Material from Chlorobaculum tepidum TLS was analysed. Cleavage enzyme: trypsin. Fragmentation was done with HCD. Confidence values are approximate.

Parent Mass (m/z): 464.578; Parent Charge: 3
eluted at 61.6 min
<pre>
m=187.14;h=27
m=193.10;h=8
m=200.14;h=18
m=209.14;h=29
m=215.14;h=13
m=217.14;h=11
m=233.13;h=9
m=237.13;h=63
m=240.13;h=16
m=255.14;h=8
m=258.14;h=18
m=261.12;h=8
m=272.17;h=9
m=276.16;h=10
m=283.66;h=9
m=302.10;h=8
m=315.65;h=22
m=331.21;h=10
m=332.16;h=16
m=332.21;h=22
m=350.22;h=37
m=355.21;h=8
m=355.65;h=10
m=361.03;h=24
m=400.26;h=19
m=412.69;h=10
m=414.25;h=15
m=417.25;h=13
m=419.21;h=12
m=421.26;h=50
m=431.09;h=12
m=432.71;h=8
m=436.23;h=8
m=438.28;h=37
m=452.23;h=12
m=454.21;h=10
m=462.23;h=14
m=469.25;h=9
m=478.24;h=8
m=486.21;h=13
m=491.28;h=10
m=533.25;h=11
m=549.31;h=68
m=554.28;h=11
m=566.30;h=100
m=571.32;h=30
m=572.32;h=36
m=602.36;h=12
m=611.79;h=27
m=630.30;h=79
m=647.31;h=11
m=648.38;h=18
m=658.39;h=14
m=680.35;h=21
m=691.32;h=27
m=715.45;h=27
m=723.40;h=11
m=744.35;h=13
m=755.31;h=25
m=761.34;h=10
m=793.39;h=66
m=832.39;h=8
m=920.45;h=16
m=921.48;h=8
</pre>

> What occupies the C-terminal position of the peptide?
Arginine [R].

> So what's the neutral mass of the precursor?
With 1.00728 as the proton mass, (m/z − 1.00728) × 3 = 1390.712 Da.

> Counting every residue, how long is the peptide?
A total of 12 residues.

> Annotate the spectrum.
[(272.17, "y2 +PR"), (419.21, "y3 +M[+15.9949]"), (533.25, "y4 +N"), (630.30, "y5 +P"), (315.65, "y5^2"), (744.35, "y6 +N"), (237.13, "b2 +HV"), (350.22, "b3 +I"), (421.26, "b4 +A"), (549.31, "b5 +Q"), (648.38, "b6 +V"), (255.14, "y2-NH3"), (355.21, "y3-CH4SO"), (469.25, "y4-CH4SO"), (566.30, "y5-CH4SO"), (283.66, "y5-CH4SO^2"), (680.35, "y6-CH4SO"), (332.21, "b3-H2O"), (209.14, "a2")]

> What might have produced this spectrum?
HVIAQVNPNM[+15.9949]PR, 99%

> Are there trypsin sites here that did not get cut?
No, none.